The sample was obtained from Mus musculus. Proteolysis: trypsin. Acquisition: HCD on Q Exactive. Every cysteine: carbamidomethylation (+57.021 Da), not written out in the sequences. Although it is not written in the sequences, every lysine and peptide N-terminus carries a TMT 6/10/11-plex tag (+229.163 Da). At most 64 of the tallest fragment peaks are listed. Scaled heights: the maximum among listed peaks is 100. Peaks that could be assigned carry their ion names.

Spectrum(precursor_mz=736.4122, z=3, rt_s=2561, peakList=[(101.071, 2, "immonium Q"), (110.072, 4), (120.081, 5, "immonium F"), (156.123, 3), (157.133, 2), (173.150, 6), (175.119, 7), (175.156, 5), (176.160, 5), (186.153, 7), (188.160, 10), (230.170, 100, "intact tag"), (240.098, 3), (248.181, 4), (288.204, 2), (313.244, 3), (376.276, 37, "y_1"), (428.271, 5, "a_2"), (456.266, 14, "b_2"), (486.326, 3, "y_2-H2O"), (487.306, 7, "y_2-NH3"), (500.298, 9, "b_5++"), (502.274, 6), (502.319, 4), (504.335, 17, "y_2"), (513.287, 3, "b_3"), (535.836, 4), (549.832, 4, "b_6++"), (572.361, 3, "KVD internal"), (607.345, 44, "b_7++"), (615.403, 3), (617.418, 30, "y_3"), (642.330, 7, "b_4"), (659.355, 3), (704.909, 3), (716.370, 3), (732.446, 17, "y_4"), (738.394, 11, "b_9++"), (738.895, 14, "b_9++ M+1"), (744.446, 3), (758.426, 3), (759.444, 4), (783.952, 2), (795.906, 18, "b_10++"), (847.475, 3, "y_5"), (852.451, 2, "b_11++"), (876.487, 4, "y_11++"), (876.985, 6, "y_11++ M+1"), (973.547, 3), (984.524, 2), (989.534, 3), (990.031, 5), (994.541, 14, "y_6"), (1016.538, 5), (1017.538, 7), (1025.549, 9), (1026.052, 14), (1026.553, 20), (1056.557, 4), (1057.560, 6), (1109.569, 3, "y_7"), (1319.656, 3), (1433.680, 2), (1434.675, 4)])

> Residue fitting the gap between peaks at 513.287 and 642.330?
The residue mass of glutamate (E) is 129.043, which matches the gap of 129.043.

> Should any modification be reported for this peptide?
No reportable modification.

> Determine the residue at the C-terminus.
Lysine, written K.

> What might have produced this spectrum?
#1 PEGEKVDFDDIQK, 99%

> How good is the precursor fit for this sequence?
m/z (calc) = 736.4103; error = +2.6 ppm.